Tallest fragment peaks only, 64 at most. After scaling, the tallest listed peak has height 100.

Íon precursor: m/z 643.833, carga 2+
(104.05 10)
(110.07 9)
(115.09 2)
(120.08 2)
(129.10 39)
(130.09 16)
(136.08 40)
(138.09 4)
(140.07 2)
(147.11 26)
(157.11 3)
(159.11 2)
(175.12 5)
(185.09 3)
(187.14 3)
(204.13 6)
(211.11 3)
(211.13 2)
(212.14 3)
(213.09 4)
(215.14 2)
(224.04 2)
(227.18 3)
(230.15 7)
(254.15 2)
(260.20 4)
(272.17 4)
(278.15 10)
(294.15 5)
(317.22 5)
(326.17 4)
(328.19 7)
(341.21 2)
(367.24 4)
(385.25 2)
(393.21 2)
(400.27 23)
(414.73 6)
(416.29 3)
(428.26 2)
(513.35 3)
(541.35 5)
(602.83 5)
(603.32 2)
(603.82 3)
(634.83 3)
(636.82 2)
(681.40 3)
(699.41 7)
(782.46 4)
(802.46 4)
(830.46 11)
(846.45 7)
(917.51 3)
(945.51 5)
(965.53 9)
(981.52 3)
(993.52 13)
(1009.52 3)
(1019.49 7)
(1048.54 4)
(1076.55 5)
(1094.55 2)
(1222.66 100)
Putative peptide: RTGLIGTMYM(+15.99)K
Reliability: tentative, 60%
Alternative assignments: RTGLIGTM(+15.99)YMK, doubtful, 35%
Organism: Bacillus subtilis; Measured neutral mass: 1285.651 Da
Peak labels under the best match: 147.11 [y(1)+]; 294.15 [y(2)+]; 428.26 [b(4)+]; 541.35 [b(5)+]; 699.41 [b(7)+]; 830.46 [b(8)+]; 993.52 [b(9)+]; 129.10 [y(1)-H2O+]; 130.09 [y(1)-NH3+]; 230.15 [y(2)-CH4SO+]; 681.40 [b(7)-H2O+]; 341.21 [b(7)-H2O++]; 400.27 [a(4)+]; 513.35 [a(5)+]; 802.46 [a(8)+]; 965.53 [a(9)+]; 634.83 [parent-H2O++]; 104.05 [immonium M]; 136.08 [immonium Y]

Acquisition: Sample species: Bacillus subtilis subsp. subtilis str. 168. Sample conditions: strain: 168. enzyme=trypsin. The instrument used was Q Exactive.